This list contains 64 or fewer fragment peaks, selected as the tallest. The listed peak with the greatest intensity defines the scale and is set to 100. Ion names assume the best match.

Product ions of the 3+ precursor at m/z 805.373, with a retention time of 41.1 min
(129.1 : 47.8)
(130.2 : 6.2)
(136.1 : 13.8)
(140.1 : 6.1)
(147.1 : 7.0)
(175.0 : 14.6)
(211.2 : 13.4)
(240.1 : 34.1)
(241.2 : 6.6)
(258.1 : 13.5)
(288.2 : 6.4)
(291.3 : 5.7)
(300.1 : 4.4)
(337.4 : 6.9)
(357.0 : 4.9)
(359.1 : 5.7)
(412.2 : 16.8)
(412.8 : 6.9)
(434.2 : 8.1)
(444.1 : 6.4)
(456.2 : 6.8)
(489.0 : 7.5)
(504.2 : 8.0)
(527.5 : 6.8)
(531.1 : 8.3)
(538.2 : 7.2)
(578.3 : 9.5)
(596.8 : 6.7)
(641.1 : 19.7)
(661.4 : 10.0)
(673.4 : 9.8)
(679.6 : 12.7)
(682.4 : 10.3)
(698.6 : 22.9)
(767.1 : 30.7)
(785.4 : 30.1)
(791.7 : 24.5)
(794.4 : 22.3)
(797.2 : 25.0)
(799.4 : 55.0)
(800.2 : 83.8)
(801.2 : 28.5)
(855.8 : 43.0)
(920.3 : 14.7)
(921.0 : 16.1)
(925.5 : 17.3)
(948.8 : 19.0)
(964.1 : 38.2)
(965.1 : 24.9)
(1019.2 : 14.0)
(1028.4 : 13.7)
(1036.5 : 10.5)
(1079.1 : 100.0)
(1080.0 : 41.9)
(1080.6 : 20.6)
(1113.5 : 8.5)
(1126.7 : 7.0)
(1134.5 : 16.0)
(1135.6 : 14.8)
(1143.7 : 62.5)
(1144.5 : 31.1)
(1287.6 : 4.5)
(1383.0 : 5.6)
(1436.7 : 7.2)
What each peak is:
ion	m/z
y1 +R	175.0
y4++ +RHL	291.3
y6++ +LE	412.2
y8++ +DD	527.5
y10++ +NL	641.1
y11++ +D	698.6
y14++ +AED	855.8
y15++ +E	920.3
y16++ +S	964.1
y17++ +E	1028.4
y18++ +T	1079.1
y19++ +E	1143.7
b2 +KE	258.1
b3 +T	359.1
b9	1019.2
y8-NH3	1036.5
b2-H2O	240.1
b10 or y19-H2O++	1134.5
p-H2O+++	799.4
Sequence: KETESEAEDDNLDDLERHLR, 99%
Formula: C97H156N30O42
Calculated mass: 2413.0993 Da
Matched intensity: 42%
Backbone bonds with an ion: 12 of 19
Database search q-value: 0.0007
From protein: Serine/arginine repetitive matrix protein 1 (Srrm1, Q52KI8)
Observed mass: 2413.097 Da
Order taken from the database: A7-D9, N11-L12, L15-E16, R17-L19

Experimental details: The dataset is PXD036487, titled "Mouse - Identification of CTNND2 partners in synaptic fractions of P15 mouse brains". Species of origin: Mus musculus. Experimental condition: strain: Swiss; material: brain synaptic membrane fraction; time: postnatal day 15. Protease used: trypsin. Setup: Orbitrap Fusion, HCD. Expect fragment mass errors of up to 0.5 m/z.